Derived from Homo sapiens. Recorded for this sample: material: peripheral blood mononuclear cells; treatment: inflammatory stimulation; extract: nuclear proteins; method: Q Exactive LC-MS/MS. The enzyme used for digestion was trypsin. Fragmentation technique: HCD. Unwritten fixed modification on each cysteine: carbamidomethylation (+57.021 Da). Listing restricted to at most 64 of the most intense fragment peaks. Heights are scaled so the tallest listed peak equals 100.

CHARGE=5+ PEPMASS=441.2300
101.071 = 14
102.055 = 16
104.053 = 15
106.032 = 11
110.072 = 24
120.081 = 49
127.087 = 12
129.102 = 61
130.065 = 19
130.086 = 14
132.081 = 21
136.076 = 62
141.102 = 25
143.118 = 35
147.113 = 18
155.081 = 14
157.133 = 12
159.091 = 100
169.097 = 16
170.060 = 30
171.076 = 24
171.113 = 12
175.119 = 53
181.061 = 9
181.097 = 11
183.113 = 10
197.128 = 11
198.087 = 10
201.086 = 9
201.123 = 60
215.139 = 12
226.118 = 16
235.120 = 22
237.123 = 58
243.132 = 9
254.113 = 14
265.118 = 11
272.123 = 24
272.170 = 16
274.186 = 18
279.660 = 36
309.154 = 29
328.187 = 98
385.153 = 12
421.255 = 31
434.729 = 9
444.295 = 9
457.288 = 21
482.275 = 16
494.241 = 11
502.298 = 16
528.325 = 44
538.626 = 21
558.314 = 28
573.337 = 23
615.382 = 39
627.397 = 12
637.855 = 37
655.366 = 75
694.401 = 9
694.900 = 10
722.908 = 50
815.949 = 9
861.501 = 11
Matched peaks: 175.12 is y1, 272.17 is y2, 457.29 is y4, 528.33 is y5, 627.40 is y6, 861.50 is y8, 573.34 is y10++, 637.86 is y11++, 694.40 is y12++, 722.91 is y13++, 482.28 is y13+++, 815.95 is y14++, 201.09 is b2, 272.12 is b3, 254.11 is b3-H2O, 385.15 is b4-H2O, 102.06 is a1, 101.07 is Q immonium, 104.05 is M immonium, 110.07 is H immonium, 159.09 is W immonium, 694.90 is y12++ isotope
Peptide matches:
* EAAMPAWGLEQRPHVAGKPR via the M+1 peak 0.90
Monoisotopic mass: 2200.1324 Da
Bonds covered: 13 of 19
Organism: Homo sapiens
Precursor neutral mass: 2201.114 Da (M+1 peak)